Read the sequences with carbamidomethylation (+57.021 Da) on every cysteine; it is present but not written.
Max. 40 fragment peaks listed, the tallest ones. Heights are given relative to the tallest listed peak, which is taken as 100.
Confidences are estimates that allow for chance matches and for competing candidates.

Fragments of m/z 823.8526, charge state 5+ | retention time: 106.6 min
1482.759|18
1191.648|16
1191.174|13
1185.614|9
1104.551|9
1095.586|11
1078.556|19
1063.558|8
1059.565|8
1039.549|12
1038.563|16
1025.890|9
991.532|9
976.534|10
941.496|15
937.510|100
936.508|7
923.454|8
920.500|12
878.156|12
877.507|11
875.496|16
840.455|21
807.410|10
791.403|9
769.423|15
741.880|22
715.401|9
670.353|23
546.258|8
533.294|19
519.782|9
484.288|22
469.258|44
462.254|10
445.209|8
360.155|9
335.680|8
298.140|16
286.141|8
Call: LRVDPVNFKLLSHCLLVTLAAHLPAEFTPAVHASLDK and a sodium ion in place of a proton (+21.982 Da), position not fixed by the fragments, probability 0.40
Neutral mass: 4114.227 Da
Fragment assignments: 937.51 [y9], 469.26 [y9++], 670.35 [y6], 741.88 [y14++], 840.46 [y8], 533.29 [y5], 1482.76 [y14], 1038.56 [y10], 298.14 [int(PAE)], 769.42 [y7], 462.25 [y4], 1185.61 [y11], 519.78 [y10++], 445.21 [int(PAEF)], 546.26 [int(PAEFT)], 335.68 [y6++]

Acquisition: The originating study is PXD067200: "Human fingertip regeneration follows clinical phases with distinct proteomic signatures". The biological material was derived from Homo sapiens. Sample details: material: wound fluid; clinical group: fingertip amputation wound; treatment: silicone finger cap. The protease here was trypsin. Data acquired on Q Exactive HF.